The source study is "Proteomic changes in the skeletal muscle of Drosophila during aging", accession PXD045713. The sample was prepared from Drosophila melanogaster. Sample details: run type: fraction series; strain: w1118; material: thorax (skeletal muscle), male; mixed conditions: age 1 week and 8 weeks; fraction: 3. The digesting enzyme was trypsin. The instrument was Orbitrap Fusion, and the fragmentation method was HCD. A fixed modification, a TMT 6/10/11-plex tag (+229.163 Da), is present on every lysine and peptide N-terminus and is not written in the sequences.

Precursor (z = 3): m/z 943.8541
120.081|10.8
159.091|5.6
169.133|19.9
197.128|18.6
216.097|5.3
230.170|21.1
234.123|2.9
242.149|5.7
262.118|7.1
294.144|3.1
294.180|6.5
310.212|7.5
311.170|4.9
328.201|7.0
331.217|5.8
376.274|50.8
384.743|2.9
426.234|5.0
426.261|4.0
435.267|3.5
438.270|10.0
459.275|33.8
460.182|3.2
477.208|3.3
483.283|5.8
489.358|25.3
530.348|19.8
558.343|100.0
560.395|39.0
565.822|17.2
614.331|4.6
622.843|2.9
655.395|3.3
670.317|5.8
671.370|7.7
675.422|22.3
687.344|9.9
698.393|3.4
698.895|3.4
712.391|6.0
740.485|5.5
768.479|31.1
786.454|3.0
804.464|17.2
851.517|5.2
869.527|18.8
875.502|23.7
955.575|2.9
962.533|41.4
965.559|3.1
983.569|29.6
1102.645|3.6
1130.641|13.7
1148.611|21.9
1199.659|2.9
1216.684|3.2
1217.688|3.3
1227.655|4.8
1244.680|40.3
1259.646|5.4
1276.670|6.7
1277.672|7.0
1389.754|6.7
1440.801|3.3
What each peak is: [(376.274, "y_1 +K"), (489.358, "y_2 +L"), (560.395, "y_3 +A"), (675.422, "y_4 +D"), (804.464, "y_5 +E"), (875.502, "y_6 +A"), (962.533, "y_7 +S"), (1148.611, "y_8 +W"), (1276.670, "y_9 +Q"), (1389.754, "y_10 +L"), (331.217, "b_1 +T"), (459.275, "b_2 +Q"), (558.343, "b_3 +V"), (655.395, "b_4 +P"), (768.479, "b_5 +L"), (869.527, "b_6 +T"), (983.569, "b_7 +N"), (1130.641, "b_8 +F"), (1244.680, "b_9 +N"), (1440.801, "b_11 +PV"), (786.454, "y_5-H2O"), (1259.646, "y_9-NH3"), (851.517, "b_6-H2O"), (965.559, "b_7-H2O"), (1227.655, "b_9-NH3"), (530.348, "a_3"), (740.485, "a_5"), (955.575, "a_7"), (1102.645, "a_8"), (1216.684, "a_9"), (169.133, "internal VP-CO"), (197.128, "internal VP"), (216.097, "internal TN"), (234.123, "internal NF-CO"), (242.149, "internal LQ"), (262.118, "internal NF"), (310.212, "internal VPL"), (311.170, "internal NPV"), (426.234, "internal PLTN"), (438.270, "internal QVPL"), (477.208, "internal TNFN"), (687.344, "internal PLTNFN"), (120.081, "imm F"), (159.091, "imm W"), (230.170, "cleaved tag"), (1217.688, "a_9 isotope"), (1277.672, "y_9 isotope")]
ID: TQVPLTNFNPVLQWSAEDALK, 0.99
Theoretical neutral mass: 2828.5478 Da
Precursor error: -2.6 ppm
Share of listed intensity explained: 89%
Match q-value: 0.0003
Precursor neutral mass: 2828.540 Da
Residues whose order the peaks leave open: P10-V11